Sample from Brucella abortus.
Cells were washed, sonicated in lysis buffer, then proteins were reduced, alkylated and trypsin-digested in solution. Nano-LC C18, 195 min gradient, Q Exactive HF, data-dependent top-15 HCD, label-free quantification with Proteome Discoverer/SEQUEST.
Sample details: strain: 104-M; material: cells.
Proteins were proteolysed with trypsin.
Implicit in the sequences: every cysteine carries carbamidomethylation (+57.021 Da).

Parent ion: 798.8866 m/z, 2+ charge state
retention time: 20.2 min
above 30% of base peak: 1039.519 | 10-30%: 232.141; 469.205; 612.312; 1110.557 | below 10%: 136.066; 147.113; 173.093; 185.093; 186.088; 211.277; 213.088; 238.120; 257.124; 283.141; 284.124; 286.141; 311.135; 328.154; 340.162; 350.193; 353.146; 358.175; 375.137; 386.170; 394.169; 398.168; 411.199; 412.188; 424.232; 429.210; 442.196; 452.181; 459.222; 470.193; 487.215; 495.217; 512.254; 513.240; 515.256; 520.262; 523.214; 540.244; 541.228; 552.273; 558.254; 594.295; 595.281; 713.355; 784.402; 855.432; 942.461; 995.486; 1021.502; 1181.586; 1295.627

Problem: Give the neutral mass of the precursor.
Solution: 1595.759 Da, from (m/z − 1.00728) × 2.

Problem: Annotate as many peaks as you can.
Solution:
  173.093 internal-TA
  185.093 internal-PS
  186.088 internal-AN
  213.088 b2-18
  232.141 y2
  257.124 internal-ANA
  284.124 b3-18
  358.175 internal-TANA
  398.168 b4-18
  459.222 a5
  469.205 b5-18
  470.193 b5-17
  487.215 b5
  515.256 y5
  520.262 y11^2
  540.244 b6-18
  541.228 b6-17
  558.254 b6
  594.295 y6-18
  595.281 y6-17
  612.312 y6
  713.355 y7
  784.402 y8
  855.432 y9
  942.461 y10
  1021.502 y11-18
  1039.519 y11
  1110.557 y12
  1181.586 y13
  1295.627 y14

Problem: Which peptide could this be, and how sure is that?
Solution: ETANAAPSAATPPADGR [0.99]

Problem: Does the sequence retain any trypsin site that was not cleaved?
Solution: It has none.

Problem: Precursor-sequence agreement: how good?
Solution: theoretical_mz=798.8843; error=+2.9 ppm.